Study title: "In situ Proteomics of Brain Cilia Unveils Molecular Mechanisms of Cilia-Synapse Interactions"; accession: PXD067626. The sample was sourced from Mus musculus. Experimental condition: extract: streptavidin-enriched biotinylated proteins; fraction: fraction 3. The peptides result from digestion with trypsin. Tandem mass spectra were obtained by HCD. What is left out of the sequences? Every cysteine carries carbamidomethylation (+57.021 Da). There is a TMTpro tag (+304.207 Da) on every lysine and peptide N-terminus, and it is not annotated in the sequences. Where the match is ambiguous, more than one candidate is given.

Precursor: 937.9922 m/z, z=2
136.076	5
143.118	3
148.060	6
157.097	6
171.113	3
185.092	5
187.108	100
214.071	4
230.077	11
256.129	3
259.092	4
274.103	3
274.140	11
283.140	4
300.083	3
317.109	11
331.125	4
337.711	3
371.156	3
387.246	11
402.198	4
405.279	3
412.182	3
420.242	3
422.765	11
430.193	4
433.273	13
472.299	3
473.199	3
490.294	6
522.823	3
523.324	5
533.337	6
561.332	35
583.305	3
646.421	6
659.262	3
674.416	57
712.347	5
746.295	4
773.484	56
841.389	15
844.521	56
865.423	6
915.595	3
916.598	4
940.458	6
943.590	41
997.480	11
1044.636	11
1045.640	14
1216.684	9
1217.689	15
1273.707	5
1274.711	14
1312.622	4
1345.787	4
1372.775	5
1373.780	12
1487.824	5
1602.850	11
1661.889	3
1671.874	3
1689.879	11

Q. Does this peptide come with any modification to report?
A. The answer is no.

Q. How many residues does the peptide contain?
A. 17 amino acid residues.

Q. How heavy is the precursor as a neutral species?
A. 1873.970 Da, from (m/z − 1.00728) × 2.

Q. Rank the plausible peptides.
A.
#1 QGAIVAVTGDGVNDSPA, secure, 99%

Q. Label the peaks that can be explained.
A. 187.11 -> y2 +PA, 274.14 -> y3 +S, 433.27 -> b1 +Q, 490.29 -> b2 +G, 561.33 -> b3 +A, 674.42 -> b4 +I, 773.48 -> b5 +V, 844.52 -> b6 +A, 943.59 -> b7 +V, 1044.64 -> b8 +T, 1216.68 -> b10 +GD, 1273.71 -> b11 +G, 1372.78 -> b12 +V, 256.13 -> y3-H2O, 371.16 -> y4-H2O, 405.28 -> a1, 533.34 -> a3, 646.42 -> a4, 915.60 -> a7, 143.12 -> VA-CO internal, 157.10 -> GV internal, 171.11 -> VA internal, 185.09 -> SP internal, 230.08 -> ND internal, 274.10 -> TGD internal, 317.11 -> NDS internal, 331.13 -> TGDG internal, 1045.64 -> b8 13C